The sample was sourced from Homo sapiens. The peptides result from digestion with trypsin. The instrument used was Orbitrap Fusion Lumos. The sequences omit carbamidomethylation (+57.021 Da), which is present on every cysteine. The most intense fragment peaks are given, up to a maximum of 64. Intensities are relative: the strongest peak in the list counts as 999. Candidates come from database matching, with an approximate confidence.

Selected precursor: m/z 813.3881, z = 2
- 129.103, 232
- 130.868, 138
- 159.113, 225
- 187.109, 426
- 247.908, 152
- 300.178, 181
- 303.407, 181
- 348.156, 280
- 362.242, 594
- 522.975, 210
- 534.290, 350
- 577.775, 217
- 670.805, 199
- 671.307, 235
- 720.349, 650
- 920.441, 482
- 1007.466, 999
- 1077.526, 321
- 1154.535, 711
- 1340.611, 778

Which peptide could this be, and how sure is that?
VSVGEFSAEGEGN[+0.9840]SKK, firm

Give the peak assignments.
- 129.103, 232 [y1-18]
- 130.868, 138 [?]
- 159.113, 225 [a2]
- 187.109, 426 [b2]
- 247.908, 152 [?]
- 300.178, 181 [?]
- 303.407, 181 [?]
- 348.156, 280 [?]
- 362.242, 594 [y3]
- 522.975, 210 [?]
- 534.290, 350 [y5]
- 577.775, 217 [y11^2]
- 670.805, 199 [y13^2]
- 671.307, 235 [y13^2 M+1]
- 720.349, 650 [y7]
- 920.441, 482 [y9]
- 1007.466, 999 [y10]
- 1077.526, 321 [?]
- 1154.535, 711 [y11]
- 1340.611, 778 [y13]